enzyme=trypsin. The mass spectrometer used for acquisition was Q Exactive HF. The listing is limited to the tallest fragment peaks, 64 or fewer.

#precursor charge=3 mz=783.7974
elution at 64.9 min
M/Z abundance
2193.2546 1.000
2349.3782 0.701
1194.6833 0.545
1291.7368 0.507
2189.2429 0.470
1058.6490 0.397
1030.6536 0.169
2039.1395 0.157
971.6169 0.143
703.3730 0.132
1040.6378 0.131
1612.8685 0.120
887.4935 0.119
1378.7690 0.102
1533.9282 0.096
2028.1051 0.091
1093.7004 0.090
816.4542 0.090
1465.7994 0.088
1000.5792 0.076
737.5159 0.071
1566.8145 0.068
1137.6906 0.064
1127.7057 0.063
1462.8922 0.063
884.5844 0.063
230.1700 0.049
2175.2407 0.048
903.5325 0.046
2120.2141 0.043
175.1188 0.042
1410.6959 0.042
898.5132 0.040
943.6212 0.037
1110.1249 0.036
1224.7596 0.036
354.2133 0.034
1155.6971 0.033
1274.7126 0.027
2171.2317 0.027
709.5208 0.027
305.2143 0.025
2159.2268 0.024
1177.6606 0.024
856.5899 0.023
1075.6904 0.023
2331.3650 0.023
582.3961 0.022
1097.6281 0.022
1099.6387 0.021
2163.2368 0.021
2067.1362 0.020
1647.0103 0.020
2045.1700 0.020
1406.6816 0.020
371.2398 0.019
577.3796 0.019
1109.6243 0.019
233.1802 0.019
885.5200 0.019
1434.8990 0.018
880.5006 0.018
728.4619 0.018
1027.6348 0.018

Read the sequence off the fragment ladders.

The neutral mass is 2348.370 Da for the 3+ precursor at m/z 783.7974.

The y series is read from the C-terminus and starts from water plus a proton (19.018):
y1 175.1188: +156.1010 = R
y3 371.2398: +196.1210 = a gap that fits P + V (order open)
y? 703.3730: +332.1332 = a gap that this step does not resolve
y? 816.4542: +113.0812 = L/I
y? 887.4935: +71.0393 = A
y? 1000.5792: +113.0857 = L/I
y? 1097.6281: +97.0489 = P
y? 1194.6833: +97.0552 = P
y? 1291.7368: +97.0535 = P
y? 1378.7690: +87.0322 = S
y? 1465.7994: +87.0304 = S
y? 1612.8685: +147.0691 = F
Last y -> MH+ (whole peptide): 736.51 = K(+304.21) with the terminal +304.21

Series: b; read from: N-terminus; start: a proton (1.007):
b1 737.5159: +736.5086 = K(+304.21) with the terminal +304.21
b2 884.5844: +147.0685 = F
b3 971.6169: +87.0325 = S
b4 1058.6490: +87.0321 = S
b5 1155.6971: +97.0481 = P
b? 1462.8922: +307.1951 = a gap that this step does not resolve
b? 1533.9282: +71.0360 = A
b? 1647.0103: +113.0821 = L/I

Partial sequence: [TMTpro]-K[TMTpro]FSSPPPLAL<gap 332.1332><gap 196.1210>R. Leu and Ile weigh the same, so both are written L.

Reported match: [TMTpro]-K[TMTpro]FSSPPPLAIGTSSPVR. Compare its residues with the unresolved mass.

Gap 332.1332 -> GTSS (332.133)
Gap 196.1210 -> PV (196.121)
Peptide mass: 2348.371 Da (calculated).

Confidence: 0.99
Assignments: y1 at 175.1188, y3 at 371.2398, y7 at 703.3730, y8 at 816.4542, y9 at 887.4935, y10 at 1000.5792, y11 at 1097.6281, y12 at 1194.6833, y13 at 1291.7368, y14 at 1378.7690, y15 at 1465.7994, y16 at 1612.8685, b1 at 737.5159, b2 at 884.5844, b3 at 971.6169, b4 at 1058.6490, b5 at 1155.6971, b8 at 1462.8922, b9 at 1533.9282, b10 at 1647.0103, y3-NH3 at 354.2133, y12-NH3 at 1177.6606, y13-NH3 at 1274.7126, b4-H2O at 1040.6378, b5-H2O at 1137.6906, a1 at 709.5208, a2 at 856.5899, a3 at 943.6212, a4 at 1030.6536, a5 at 1127.7057, a8 at 1434.8990, precursor at 2349.3782, cleaved tag at 305.2143